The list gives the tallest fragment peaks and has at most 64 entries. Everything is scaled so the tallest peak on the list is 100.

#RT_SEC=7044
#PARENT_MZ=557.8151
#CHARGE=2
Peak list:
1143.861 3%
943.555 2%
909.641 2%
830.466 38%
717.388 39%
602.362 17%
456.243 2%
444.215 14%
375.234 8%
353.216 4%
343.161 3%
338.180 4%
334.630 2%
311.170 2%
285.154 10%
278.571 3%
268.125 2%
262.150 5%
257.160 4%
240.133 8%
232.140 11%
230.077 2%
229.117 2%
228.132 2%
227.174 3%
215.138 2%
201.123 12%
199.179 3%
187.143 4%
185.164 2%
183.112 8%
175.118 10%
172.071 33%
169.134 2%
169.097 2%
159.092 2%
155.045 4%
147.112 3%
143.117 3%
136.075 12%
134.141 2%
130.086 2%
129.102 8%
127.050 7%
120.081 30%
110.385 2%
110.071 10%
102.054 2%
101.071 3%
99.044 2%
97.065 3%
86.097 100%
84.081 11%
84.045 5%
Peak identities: 86.10: imm L/I, 155.05: b2-NH3, 172.07: b2, 175.12: y1, 183.11: internal LS-H2O, 199.18: internal IL-CO, 201.12: internal LS, 227.17: internal IL, 228.13: internal NI, 229.12: internal LD, 230.08: internal DN, 257.16: a3, 262.15: y2, 268.13: b3-NH3, 285.15: b3, 343.16: internal LDN, 375.23: y3, 456.24: internal NILD, 602.36: y5, 717.39: y6, 830.47: y7, 943.56: y8
Sequence: GNILDNLLSR (99%)
Modifications: none
Explained intensity: 64%
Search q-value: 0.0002
From protein: Guanylate cyclase (MEDL_48996, A0A8S3TZ56)
Position in protein: 810-819
Organism: Mytilus edulis
Observed mass: 1113.616 Da

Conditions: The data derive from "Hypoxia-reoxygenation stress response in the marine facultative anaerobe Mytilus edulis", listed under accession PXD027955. Organism of origin: Mytilus edulis. The digesting enzyme was trypsin. Instrument used: Q Exactive.